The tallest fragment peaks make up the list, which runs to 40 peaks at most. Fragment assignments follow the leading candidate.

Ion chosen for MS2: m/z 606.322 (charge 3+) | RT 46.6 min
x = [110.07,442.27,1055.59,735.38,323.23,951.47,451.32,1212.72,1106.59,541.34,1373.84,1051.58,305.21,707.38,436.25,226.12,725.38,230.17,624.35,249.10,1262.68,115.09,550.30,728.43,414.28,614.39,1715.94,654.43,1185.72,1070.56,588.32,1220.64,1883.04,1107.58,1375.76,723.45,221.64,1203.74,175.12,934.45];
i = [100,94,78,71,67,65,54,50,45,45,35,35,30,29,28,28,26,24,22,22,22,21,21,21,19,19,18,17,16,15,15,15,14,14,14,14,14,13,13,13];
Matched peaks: 451.32 = y1 | 614.39 = y2 | 728.43 = y3 | 436.25 = b1 | 550.30 = b2 | 735.38 = b4 | 707.38 = a4 | 305.21 = intact tag
Best candidate: [TMTpro]-MNGQPQENYK[TMTpro]
Assignment confidence: confident
Molecular formula: C66[13C]14H127N17[15N]4O24S
Bonds covered: 6 of 9
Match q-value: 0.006
Precursor neutral mass: 1815.944 Da

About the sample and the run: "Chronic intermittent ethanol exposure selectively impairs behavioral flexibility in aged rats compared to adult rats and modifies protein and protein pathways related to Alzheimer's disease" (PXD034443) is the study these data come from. Source organism: Rattus norvegicus. Conditions of this sample: material: hippocampus; time: young adult (8 weeks old at start); tmt mix: ethanol gavage and water gavage rats; fraction: 1. Cleavage enzyme: trypsin. Measured on Q Exactive HF.